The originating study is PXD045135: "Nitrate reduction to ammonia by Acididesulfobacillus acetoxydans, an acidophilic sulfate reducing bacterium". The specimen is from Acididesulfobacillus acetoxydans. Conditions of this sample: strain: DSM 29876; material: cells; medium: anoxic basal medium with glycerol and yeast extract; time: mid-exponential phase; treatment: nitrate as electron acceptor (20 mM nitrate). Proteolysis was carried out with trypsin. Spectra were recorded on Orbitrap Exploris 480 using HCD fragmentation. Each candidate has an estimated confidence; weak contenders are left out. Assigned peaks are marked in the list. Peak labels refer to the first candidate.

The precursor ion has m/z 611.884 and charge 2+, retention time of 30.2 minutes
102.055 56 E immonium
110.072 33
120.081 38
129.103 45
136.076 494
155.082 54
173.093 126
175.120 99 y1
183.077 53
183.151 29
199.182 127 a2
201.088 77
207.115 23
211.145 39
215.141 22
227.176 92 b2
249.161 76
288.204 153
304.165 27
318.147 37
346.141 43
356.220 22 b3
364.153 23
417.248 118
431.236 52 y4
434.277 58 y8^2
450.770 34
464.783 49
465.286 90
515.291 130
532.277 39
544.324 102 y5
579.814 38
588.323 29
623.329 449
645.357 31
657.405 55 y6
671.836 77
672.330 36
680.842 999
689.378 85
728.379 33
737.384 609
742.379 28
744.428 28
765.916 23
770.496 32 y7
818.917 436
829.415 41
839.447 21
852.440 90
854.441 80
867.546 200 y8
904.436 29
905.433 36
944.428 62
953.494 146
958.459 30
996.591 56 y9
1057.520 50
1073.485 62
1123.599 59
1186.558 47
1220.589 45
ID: ILEPLILQAGR - fairly confident
Monoisotopic mass: 1221.7445 Da
Explained intensity: 15%
Bond coverage: 7 of 10
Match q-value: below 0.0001
Organism: Acididesulfobacillus acetoxydans
Neutral mass: 1221.753 Da
Stretches of unproven order: Q8-G10
Apparently also in the isolation window: VGITYTNLWR (2+), giving 689.38 y5, 852.44 y6, 953.49 y7, 1123.60 y9